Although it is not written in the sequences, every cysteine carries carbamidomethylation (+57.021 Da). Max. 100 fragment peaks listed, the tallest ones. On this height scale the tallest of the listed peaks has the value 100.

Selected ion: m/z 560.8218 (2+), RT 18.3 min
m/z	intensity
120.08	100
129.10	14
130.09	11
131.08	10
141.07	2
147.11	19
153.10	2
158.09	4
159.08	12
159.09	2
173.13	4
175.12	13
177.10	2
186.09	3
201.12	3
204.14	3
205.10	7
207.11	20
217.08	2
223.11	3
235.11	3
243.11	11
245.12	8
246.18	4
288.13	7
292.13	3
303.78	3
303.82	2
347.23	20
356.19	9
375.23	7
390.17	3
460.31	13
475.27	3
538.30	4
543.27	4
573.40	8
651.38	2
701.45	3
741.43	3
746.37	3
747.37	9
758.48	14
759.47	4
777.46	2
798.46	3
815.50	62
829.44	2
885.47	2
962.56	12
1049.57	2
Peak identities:
* 147.11 = y1
* 246.18 = y2
* 347.23 = y3
* 460.31 = y4
* 573.40 = y5
* 701.45 = y6
* 758.48 = y7
* 815.50 = y8
* 962.56 = y9
* 159.08 = b2
* 129.10 = y1-H2O
* 130.09 = y1-NH3
* 798.46 = y8-NH3
* 141.07 = b2-H2O
* 288.13 = b3-H2O
* 131.08 = a2
* 158.09 = int. GQ-CO
* 173.13 = int. TV-CO
* 177.10 = int. FG-CO
* 186.09 = int. GQ
* 201.12 = int. TV
* 205.10 = int. FG
* 207.11 = int. SF-CO
* 235.11 = int. SF
* 243.11 = int. GGQ
* 292.13 = int. SFG
* 356.19 = int. GGQI
* 120.08 = F immonium
Rank 1: ASFGGQIITVK
P(correct): 0.99
Mods: none
Chemical formula: C51H85N13O15
Bond coverage: 9 of 10
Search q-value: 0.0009
Protein: Regulator of ribonuclease activity A (rraA, P0A8R2)
Protein's organism: Escherichia coli
Observed mass: 1119.629 Da

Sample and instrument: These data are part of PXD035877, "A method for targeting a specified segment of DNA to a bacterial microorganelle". The sample was prepared from Escherichia coli. Experimental condition: strain: JW0336 (Keio collection, lacI deletion); material: affinity-purified Pdu microcompartments; treatment: L-arabinose induction; dose: 0.4% L-arabinose; time: 1 h induction; medium: M9 minimal medium with 0.2% glucose; extract: SDS-PAGE gel band tryptic digest; method: nanoLC C18, solariX XR FT-ICR, HCD MS/MS. Enzymatic digestion was performed using trypsin. Fragmented using HCD.